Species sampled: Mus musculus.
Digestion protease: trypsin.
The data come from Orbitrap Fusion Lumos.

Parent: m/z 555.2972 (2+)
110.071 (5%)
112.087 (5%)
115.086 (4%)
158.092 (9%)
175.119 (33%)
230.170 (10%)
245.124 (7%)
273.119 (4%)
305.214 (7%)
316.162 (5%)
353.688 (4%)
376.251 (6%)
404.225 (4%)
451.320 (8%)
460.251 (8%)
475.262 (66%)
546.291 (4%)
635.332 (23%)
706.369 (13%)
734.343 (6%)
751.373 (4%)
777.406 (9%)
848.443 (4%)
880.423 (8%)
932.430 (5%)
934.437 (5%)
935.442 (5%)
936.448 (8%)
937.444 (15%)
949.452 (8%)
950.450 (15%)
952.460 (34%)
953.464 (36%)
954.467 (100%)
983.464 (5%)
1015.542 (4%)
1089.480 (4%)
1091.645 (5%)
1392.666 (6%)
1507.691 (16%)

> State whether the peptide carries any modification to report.
Yes, a TMTpro tag on the N-terminus.

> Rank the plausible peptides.
[+304.2071]-AGSDAAASR
Reliability: high
Other contenders: none close

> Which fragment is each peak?
175.119 [y1] | 404.225 [y4] | 475.262 [y5] | 734.343 [y8] | 376.251 [b1] | 635.332 [b4] | 706.369 [b5] | 777.406 [b6] | 848.443 [b7] | 158.092 [y1-NH3] | 245.124 [y2-NH3] | 316.162 [y3-NH3] | 546.291 [parent-H2O++] | 112.087 [imm. R-NH3] | 305.214 [tag ion]

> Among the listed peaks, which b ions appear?
b1, b4, b5, b6 and b7.

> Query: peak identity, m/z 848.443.
The peak at m/z 848.443 is b7: the first 7 residues (AGSDAAA), charge 1+.

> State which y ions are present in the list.
y1, y4, y5 and y8.